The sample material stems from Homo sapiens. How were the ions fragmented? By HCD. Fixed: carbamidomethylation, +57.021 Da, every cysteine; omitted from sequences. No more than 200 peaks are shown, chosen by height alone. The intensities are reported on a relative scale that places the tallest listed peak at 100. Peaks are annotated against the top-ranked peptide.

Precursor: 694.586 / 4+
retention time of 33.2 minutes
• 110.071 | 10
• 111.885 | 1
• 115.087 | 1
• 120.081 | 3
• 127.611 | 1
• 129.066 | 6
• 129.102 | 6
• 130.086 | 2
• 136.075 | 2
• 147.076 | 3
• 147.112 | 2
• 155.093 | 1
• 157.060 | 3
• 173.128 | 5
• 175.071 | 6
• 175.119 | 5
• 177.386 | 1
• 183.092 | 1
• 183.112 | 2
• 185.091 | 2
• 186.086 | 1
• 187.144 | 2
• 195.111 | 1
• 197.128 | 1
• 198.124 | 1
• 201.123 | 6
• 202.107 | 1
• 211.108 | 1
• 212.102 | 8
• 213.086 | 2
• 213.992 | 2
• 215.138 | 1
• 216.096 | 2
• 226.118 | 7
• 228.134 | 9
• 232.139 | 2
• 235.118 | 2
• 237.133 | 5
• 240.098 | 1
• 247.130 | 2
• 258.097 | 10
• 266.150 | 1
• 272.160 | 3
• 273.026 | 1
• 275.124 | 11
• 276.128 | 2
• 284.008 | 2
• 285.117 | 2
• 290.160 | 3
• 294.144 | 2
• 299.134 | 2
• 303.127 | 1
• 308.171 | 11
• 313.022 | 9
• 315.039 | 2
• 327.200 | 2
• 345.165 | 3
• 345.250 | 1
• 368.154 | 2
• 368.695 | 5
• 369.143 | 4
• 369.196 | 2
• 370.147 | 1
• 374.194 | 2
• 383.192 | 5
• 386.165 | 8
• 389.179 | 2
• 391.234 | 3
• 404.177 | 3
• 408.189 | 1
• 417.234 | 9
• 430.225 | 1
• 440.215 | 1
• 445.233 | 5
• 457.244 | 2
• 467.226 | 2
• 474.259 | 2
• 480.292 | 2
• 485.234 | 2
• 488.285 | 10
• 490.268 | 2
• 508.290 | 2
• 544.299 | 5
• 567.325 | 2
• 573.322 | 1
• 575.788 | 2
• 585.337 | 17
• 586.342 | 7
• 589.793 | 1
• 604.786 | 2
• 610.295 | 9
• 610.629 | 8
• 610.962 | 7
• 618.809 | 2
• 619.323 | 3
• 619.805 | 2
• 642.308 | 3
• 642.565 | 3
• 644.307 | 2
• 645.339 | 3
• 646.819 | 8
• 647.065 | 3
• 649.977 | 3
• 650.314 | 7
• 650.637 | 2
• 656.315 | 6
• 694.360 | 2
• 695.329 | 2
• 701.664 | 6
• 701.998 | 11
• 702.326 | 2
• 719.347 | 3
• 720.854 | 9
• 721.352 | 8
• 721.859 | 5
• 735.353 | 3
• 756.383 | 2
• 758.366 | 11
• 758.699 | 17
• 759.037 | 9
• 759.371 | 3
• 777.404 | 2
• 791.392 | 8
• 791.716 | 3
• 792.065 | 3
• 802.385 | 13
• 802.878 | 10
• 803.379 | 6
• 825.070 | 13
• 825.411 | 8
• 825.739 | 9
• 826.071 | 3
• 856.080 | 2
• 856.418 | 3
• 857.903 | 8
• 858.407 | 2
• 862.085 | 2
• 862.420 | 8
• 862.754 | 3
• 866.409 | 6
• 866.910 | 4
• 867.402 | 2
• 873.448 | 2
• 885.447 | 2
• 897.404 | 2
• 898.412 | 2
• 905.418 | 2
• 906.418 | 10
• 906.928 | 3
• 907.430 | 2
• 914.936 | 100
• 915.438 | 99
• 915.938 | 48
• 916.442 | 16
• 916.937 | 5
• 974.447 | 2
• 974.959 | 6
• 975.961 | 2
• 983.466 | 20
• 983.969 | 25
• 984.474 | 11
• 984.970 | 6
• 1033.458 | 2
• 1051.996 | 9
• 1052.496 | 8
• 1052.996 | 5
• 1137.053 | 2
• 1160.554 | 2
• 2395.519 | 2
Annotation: 573.322: y5, 368.695: y6++, 618.809: y11++, 720.854: y13++, 802.385: y14++, 866.409: y15++, 914.936: y16++, 983.466: y17++, 1051.996: y18++, 701.664: y18+++, 1137.053: y20++, 758.366: y20+++, 791.392: y21+++, 825.070: y22+++, 175.071: b2, 303.127: b3, 404.177: b4, 905.418: y8-NH3, 610.295: y11-NH3++, 857.903: y15-NH3++, 906.418: y16-NH3++, 974.447: y17-H2O++, 974.959: y17-NH3++, 157.060: b2-H2O, 285.117: b3-H2O, 386.165: b4-H2O, 485.234: b5-H2O, 656.315: b7-NH3, 147.076: a2, 173.128: internal-TV-CO, 183.112: internal-TV-H2O, 186.086: internal-QG, 198.124: internal-PQ-CO, 201.123: internal-TV, 216.096: internal-SQ, 226.118: internal-PQ, 228.134: internal-VQ, 235.118: internal-HP, 237.133: internal-VH, 247.130: internal-HH-CO, 272.160: internal-TVA, 275.124: internal-HH, 308.171: internal-AVH, 368.154: internal-YGF, 389.179: internal-PQY, 110.071: Imm-H, 120.081: Imm-F, 136.075: Imm-Y, 276.128: internal-HH M+1, 369.196: y6++ M+1, 701.998: y18+++ M+1, 721.352: y13++ M+1, 721.859: y13++ M+2, 758.699: y20+++ M+1, 759.037: y20+++ M+2, 759.371: y20+++ M+3, 825.411: y22+++ M+1, 825.739: y22+++ M+2, 826.071: y22+++ M+3, 858.407: y15-NH3++ M+1, 866.910: y15++ M+1, 915.438: y16++ M+1, 915.938: y16++ M+2, 916.442: y16++ M+3, 983.969: y17++ M+1, 984.474: y17++ M+2, 984.970: y17++ M+3, 1052.496: y18++ M+1, 1052.996: y18++ M+2
Likeliest peptide: SSQTVAVHHPQYGFSVQGEYQ(deam)GRVL
Reliability: 0.55
Close rivals: SSQTVAVHHPQYGFSVQ(deam)GEYQGRVL (prob. 0.30)
From protein: Nectin-3 (NECTIN3, Q9NQS3)
Protein positions: 98-122
Species: Homo sapiens
Neutral mass: 2774.315 Da